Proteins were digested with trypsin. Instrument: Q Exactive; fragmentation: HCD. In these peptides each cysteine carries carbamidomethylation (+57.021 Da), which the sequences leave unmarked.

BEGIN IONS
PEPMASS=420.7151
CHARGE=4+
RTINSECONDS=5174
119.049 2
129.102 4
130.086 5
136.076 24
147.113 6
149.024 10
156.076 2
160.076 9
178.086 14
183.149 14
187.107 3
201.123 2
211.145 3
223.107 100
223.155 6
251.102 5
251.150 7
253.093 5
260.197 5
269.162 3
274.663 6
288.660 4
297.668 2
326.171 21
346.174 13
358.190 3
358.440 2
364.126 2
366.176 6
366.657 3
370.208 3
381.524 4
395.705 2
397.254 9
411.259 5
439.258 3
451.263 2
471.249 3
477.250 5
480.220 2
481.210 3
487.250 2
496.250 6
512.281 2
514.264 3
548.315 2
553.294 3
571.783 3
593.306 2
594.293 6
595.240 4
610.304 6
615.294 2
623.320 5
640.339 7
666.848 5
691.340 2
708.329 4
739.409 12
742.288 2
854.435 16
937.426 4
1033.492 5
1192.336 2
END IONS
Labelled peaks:
129.102: y1-H2O
130.086: y1-NH3
136.076: immonium Y
147.113: y1
183.149: internal PL-CO
211.145: internal PL
223.107: a2
223.155: internal IH-CO
251.102: b2
251.150: internal IH
253.093: internal HS(+27.99)
260.197: y2
326.171: internal PLD
358.190: y12 4+
358.440: y12 4+ isotope
366.176: internal DIH
370.208: y6 2+
397.254: y3
477.250: y12 3+
480.220: internal HS(+27.99)VQ
487.250: y8-H2O 2+
496.250: y8 2+
512.281: y4
610.304: y10 2+
640.339: y5
666.848: y11 2+
691.340: internal PLDIHS(+27.99)
739.409: y6
854.435: y7
Suggested sequence: SYPLDIHS(+27.99)VQDHLK
Confidence: 0.90
Modifications: formylation on S8
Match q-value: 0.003
Observed mass: 1678.831 Da
Residues whose order the peaks leave open: S1-Y2, D5-I6